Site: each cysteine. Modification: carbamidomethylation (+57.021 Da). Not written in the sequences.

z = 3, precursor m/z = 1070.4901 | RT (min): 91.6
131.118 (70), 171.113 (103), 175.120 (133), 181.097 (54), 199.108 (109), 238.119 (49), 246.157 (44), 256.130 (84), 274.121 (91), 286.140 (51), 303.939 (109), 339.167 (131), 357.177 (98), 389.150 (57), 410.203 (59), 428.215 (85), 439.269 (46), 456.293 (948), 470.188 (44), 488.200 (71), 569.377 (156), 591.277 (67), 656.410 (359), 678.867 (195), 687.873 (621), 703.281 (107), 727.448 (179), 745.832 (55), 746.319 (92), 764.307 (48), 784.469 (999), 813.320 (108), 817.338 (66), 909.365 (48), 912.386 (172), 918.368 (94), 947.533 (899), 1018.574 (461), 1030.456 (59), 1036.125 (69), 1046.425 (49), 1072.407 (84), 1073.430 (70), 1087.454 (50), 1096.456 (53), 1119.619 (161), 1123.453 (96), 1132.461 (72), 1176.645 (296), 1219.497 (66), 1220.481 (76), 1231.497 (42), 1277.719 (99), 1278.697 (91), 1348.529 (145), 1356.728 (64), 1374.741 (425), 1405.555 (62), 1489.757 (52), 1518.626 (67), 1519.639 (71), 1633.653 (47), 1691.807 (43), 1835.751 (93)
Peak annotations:
175.120 y1
246.157 y2
456.293 y4
569.377 y5
656.410 y6
727.448 y7
784.469 y8
947.533 y9
1018.574 y10
1119.619 y11
1176.645 y12
1374.741 y14
687.873 y14++
1489.757 y15
1691.807 y17
274.121 b2
389.150 b3
813.320 b7
912.386 b8
1072.407 b9
1219.497 b10
1348.529 b11
1405.555 b12
703.281 b12++
1518.626 b13
1633.653 b14
817.338 b14++
1835.751 b16
918.368 b16++
1096.456 b20++
439.269 y4-NH3
1356.728 y14-H2O
678.867 y14-H2O++
909.365 b16-H2O++
1087.454 b20-H2O++
171.113 internal GL
181.097 internal PT-H2O
199.108 internal PT
238.119 internal PTG-H2O
256.130 internal PTG
286.140 internal GLD
357.177 internal PTGT
428.215 internal PTGTA
591.277 internal PTGTAY
1519.639 b13 isotope
Rank 1: LCDSEAHVCFEGLDSDPTGTAYGASIPLAR 99%
Formula: C136H209N37O49S2
Explained intensity: 85%
Backbone bonds with an ion: 23 of 29
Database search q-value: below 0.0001
Protein match: Sulfite oxidase, mitochondrial (Suox, Q8R086)
Residues: 310-339
Taxon: Mus musculus
Residues the ladder does not order: L1-C2, S4-H7, P17-T18, P27-L28

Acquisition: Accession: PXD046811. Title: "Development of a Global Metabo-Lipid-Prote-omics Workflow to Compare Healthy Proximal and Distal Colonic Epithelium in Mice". Source organism: Mus musculus. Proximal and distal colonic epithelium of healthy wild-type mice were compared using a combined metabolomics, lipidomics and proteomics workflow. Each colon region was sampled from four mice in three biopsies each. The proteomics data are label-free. Sample details: genotype: wild type; health: healthy. The proteins underwent trypsin digestion. For these measurements the instrument was Q Exactive HF-X and fragmentation was done by HCD.